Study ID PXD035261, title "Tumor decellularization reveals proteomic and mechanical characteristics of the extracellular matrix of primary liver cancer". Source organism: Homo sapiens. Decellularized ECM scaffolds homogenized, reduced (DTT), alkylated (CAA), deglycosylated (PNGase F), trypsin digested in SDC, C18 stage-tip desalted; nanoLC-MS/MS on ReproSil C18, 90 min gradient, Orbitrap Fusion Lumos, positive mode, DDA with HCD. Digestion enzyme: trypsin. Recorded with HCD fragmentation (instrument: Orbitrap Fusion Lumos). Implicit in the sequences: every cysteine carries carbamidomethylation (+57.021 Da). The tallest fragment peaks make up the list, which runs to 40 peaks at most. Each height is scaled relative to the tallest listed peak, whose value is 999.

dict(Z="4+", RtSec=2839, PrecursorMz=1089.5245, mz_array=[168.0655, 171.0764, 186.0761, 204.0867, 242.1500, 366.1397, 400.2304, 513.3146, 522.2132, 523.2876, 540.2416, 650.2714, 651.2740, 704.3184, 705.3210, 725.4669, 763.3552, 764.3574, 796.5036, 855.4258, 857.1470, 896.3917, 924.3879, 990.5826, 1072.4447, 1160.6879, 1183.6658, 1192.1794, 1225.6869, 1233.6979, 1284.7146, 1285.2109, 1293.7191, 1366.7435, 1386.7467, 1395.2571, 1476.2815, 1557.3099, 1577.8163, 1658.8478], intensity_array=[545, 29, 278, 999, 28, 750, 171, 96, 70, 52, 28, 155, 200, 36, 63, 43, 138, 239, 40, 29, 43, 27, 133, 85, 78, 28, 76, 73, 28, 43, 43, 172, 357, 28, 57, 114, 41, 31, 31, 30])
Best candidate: QLINALQIN(HexNAc5Hex5Fuc1)NTAVGHALVLPAGR
Estimated probability: 0.90
Alternative assignments: nothing close
Precursor error: +0.1 ppm
Intensity explained: 68%
Cleavages seen: 7 of 22
Protein match: Collagen alpha-3(VI) chain (COL6A3, P12111)
Organism: Homo sapiens
Observed mass: 4354.069 Da
Residues whose order the peaks leave open: Q1-L2, I3-T11, A12-V13, G14-H15, L17-V18, P20-R23
Fragment ions: 400.2304 (y4) | 513.3146 (y5) | 725.4669 (y7) | 796.5036 (y8) | 990.5826 (y10) | 1160.6879 (y12) | 242.1500 (b2) | 523.2876 (b5-17) | 168.0655 (HexNAc-2H2O oxonium) | 186.0761 (HexNAc-H2O oxonium) | 204.0867 (HexNAc oxonium) | 366.1397 (HexHexNAc oxonium) | 1192.1794 (Y0^2+) | 1293.7191 (Y1^2+) | 1366.7435 (Y1+Fuc^2+) | 1395.2571 (Y2^2+) | 1476.2815 (Y3^2+) | 1557.3099 (Y4^2+)